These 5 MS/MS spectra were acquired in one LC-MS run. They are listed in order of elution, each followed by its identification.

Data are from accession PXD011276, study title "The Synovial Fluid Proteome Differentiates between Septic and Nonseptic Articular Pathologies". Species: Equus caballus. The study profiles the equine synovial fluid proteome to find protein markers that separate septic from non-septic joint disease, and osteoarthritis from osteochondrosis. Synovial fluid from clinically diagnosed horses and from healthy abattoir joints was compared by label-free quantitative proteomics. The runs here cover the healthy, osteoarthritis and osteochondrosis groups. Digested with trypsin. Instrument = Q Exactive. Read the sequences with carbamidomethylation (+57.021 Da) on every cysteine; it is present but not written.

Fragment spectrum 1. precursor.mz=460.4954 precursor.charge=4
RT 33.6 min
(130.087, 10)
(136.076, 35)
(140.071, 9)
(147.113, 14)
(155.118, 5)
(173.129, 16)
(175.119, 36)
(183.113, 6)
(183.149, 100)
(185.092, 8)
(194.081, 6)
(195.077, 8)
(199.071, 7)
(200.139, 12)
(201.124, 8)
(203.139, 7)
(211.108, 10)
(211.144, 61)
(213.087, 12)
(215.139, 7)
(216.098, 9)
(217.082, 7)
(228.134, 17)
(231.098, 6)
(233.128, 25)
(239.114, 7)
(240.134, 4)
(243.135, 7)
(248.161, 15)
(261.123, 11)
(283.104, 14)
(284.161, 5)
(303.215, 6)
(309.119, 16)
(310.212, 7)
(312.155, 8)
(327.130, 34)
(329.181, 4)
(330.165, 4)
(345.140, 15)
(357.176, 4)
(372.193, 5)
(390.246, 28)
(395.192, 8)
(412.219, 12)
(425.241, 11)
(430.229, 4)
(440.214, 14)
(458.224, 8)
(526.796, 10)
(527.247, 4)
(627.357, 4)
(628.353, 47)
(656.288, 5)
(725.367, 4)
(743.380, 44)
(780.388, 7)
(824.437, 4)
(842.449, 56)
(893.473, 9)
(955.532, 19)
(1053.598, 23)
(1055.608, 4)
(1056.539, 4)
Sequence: ETNLESLPLVDTHSKR
Match confidence: 99%
Competing matches: nothing close
Stretches of unproven order: E1-T2, E5-L7, T12-H13
Interpreted peaks: 175.119 (y1), 213.087 (b2-H2O), 231.098 (b2), 303.215 (y2), 310.212 (internal-PLV), 312.155 (internal-LES-H2O), 327.130 (b3-H2O), 329.181 (internal-TNL), 330.165 (internal-LES), 345.140 (b3), 357.176 (internal-NLE), 372.193 (y6 2+), 390.246 (y3), 425.241 (internal-PLVD), 430.229 (a4), 440.214 (b4-H2O), 458.224 (b4), 526.796 (y9 2+), 628.353 (y5), 656.288 (b6-H2O), 725.367 (b13 2+), 743.380 (y6), 824.437 (y7-H2O), 842.449 (y7), 955.532 (y8)

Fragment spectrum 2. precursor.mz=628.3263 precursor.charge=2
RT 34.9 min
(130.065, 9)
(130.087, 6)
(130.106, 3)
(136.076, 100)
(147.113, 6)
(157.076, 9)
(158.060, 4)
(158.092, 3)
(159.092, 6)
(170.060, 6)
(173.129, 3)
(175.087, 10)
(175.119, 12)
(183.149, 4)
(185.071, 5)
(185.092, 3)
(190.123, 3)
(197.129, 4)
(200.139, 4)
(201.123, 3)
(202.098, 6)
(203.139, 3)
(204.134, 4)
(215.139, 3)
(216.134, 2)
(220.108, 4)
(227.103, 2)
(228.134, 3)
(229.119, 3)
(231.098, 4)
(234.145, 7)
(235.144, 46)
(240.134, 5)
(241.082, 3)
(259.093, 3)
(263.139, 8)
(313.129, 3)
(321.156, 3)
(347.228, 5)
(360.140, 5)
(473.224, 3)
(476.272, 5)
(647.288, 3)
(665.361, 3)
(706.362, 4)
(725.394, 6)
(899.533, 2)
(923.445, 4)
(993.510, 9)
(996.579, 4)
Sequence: YVSSLTEEISK
Match confidence: 85%
Competing matches: none of these [15%]
Stretches of unproven order: Y1-V2, S3-L5, T6-E7
Interpreted peaks: 130.087 (y1-NH3), 136.076 (Imm-Y), 147.113 (y1), 173.129 (internal-SL-CO), 197.129 (internal-LT-H2O), 201.123 (internal-SL), 215.139 (internal-LT), 216.134 (y2-H2O), 231.098 (internal-TE), 234.145 (y2), 235.144 (a2), 241.082 (internal-EE-H2O), 259.093 (internal-EE), 263.139 (b2), 347.228 (y3), 360.140 (internal-TEE), 473.224 (internal-LTEE), 476.272 (y4), 706.362 (y6), 993.510 (y9)

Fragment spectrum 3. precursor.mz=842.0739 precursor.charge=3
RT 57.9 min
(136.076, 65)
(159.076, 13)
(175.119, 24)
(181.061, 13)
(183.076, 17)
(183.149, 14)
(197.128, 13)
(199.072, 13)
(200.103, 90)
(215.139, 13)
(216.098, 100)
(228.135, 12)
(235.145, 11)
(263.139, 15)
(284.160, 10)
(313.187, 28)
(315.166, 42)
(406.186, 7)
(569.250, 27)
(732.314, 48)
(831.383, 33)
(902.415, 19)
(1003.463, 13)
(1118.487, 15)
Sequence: SQVYLTLNSLTGEDTAVYYCAR
Match confidence: 90%
Competing matches: nothing close
Stretches of unproven order: S1-Q2, Y4-E13, C20-A21
Interpreted peaks: 136.076 (Imm-Y), 159.076 (internal-TG), 175.119 (y1), 197.128 (internal-LT-H2O), 199.072 (b2-NH3), 215.139 (internal-LT), 216.098 (b2), 228.135 (internal-QV), 235.145 (internal-VY-CO), 263.139 (internal-VY), 315.166 (b3), 406.186 (y3), 569.250 (y4), 732.314 (y5), 831.383 (y6), 902.415 (y7), 1003.463 (y8), 1118.487 (y9)

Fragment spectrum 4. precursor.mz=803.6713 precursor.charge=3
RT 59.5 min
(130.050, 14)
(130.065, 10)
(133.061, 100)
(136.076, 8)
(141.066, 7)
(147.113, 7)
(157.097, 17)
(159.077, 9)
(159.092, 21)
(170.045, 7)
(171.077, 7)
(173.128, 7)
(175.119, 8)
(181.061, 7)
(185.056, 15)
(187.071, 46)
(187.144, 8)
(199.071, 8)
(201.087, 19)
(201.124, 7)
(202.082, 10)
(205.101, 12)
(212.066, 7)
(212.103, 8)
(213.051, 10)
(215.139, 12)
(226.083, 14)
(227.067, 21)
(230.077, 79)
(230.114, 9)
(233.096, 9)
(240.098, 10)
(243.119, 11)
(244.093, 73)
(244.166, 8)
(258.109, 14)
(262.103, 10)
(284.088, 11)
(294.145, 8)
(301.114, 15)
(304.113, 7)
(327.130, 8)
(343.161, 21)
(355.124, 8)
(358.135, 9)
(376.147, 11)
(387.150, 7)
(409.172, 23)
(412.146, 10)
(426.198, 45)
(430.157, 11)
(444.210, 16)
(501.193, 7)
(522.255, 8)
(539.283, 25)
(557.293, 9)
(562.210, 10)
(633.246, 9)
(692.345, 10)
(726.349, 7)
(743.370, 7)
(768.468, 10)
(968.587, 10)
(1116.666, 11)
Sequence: DNLTLWTSDTQGDEAEAGEGGEN
Match confidence: 90%
Competing matches: nothing close
Stretches of unproven order: D1-N2, T7-E16, G18-E19
Interpreted peaks: 133.061 (y1), 159.077 (internal-GE-CO), 159.092 (Imm-W), 187.071 (internal-GE), 187.144 (internal-LT-CO), 201.087 (internal-EA), 202.082 (a2), 212.066 (b2-H2O), 212.103 (internal-TQ-H2O), 213.051 (b2-NH3), 215.139 (internal-LT), 230.077 (b2), 230.114 (internal-TQ), 240.098 (internal-EAG-H2O), 244.093 (y2-H2O), 258.109 (internal-EAG), 262.103 (y2), 301.114 (y3-H2O), 304.113 (internal-TSD), 343.161 (b3), 358.135 (y4-H2O), 376.147 (y4), 387.150 (internal-EAGE), 426.198 (b4-H2O), 430.157 (internal-QGDE), 444.210 (b4), 539.283 (b5-H2O), 557.293 (b5), 562.210 (y6), 633.246 (y7), 726.349 (b6-NH3), 743.370 (b6)

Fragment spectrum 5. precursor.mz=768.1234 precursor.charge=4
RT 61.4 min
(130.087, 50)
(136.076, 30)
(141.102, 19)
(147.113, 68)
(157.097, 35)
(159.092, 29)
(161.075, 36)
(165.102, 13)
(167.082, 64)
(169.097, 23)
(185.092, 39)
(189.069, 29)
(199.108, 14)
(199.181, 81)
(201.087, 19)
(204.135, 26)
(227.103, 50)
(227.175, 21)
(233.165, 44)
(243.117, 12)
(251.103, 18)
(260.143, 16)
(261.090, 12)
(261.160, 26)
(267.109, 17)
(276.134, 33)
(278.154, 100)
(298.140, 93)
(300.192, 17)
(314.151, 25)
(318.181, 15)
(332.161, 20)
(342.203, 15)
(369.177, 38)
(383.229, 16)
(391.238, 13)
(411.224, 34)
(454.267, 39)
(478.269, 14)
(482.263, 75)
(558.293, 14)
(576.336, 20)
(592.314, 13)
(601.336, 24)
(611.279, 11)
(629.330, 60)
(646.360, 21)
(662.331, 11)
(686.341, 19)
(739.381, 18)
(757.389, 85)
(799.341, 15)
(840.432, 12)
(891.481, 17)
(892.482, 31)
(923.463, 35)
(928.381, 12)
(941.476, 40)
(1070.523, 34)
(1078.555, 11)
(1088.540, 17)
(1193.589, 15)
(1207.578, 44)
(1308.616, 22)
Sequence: APEALFQPSFLGMESSGIHETTFNSIMK
Match confidence: 99%
Competing matches: nothing close
Stretches of unproven order: A1-P2, P8-S9, L11-I18, E20-T21
Interpreted peaks: 130.087 (y1-NH3), 141.102 (a2), 147.113 (y1), 157.097 (internal-PS-CO), 161.075 (internal-GM-CO), 167.082 (internal-PS-H2O), 169.097 (b2), 185.092 (internal-PS), 189.069 (internal-GM), 199.108 (internal-PE-CO), 201.087 (internal-EA), 227.103 (internal-PE), 233.165 (internal-LF-CO), 260.143 (y2-H2O), 261.090 (internal-ME), 261.160 (internal-LF), 267.109 (internal-HE), 276.134 (internal-FQ), 278.154 (y2), 298.140 (b3), 314.151 (internal-PSF-H2O), 318.181 (internal-FLG), 332.161 (internal-PSF), 369.177 (b4), 391.238 (y3), 411.224 (internal-PEAL), 454.267 (a5), 478.269 (y4), 482.263 (b5), 558.293 (internal-PEALF), 592.314 (y5), 601.336 (a6), 629.330 (b6), 739.381 (y6), 757.389 (b7), 840.432 (y7), 923.463 (b9-H2O), 941.476 (b9), 1070.523 (y9), 1088.540 (b10), 1207.578 (y10)